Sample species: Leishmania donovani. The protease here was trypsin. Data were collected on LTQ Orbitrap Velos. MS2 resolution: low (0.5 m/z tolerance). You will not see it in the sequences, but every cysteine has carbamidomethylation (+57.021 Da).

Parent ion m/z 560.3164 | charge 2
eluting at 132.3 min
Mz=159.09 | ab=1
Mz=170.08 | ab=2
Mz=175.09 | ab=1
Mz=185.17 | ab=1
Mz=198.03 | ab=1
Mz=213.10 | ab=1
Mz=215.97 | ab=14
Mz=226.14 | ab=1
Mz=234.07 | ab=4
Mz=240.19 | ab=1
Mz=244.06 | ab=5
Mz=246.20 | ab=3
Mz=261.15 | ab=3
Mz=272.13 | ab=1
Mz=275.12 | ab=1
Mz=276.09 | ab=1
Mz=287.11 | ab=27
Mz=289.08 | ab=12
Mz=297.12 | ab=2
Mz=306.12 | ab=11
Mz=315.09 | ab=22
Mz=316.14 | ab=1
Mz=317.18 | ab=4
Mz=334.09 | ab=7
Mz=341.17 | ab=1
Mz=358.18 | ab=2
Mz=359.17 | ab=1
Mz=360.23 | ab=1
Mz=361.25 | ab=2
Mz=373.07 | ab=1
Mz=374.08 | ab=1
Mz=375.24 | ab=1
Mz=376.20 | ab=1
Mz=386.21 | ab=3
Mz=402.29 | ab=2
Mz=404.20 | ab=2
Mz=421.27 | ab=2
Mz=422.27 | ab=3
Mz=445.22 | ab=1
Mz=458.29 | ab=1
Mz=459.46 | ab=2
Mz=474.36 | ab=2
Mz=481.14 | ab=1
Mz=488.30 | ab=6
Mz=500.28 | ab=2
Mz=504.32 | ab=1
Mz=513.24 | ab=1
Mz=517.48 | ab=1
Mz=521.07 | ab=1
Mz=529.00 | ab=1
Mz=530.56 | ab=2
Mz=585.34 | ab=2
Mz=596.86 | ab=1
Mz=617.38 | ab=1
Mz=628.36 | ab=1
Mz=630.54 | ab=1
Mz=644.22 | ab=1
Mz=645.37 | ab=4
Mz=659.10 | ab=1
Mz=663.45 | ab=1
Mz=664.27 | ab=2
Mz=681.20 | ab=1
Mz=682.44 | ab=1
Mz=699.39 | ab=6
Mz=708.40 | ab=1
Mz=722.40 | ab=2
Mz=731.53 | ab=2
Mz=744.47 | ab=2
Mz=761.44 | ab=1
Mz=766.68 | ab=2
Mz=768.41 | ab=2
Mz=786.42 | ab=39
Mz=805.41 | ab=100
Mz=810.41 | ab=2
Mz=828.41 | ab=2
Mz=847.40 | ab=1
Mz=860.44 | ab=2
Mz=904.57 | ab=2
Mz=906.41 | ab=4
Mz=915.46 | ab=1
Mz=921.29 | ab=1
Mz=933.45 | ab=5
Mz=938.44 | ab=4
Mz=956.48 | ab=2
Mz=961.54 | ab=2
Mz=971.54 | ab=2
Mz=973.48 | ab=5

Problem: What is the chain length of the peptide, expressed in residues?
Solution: Residue count: 10.

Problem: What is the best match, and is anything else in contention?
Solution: TGGVPYWVIK (prob. 99%)

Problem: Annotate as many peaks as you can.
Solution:
mz,ion
215.97,b3
287.11,a4
297.12,b4-H2O
315.09,b4
805.41,y6
860.44,b8
904.57,y7
961.54,y8
973.48,b9

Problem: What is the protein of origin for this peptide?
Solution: Papain cysteine protease family protein (CGC21_0105, A0A504XNW5), residues 298 to 307 (other genes whose proteins hold it: 18).

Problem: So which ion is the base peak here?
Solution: The peak at m/z 805.41 belongs to y6, i.e. the last 6 residues (PYWVIK), charge 1+.

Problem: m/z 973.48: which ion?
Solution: m/z 973.48 is identified as b9, representing the first 9 residues (TGGVPYWVI), charge 1+.

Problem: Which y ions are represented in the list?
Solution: y6, y7 and y8.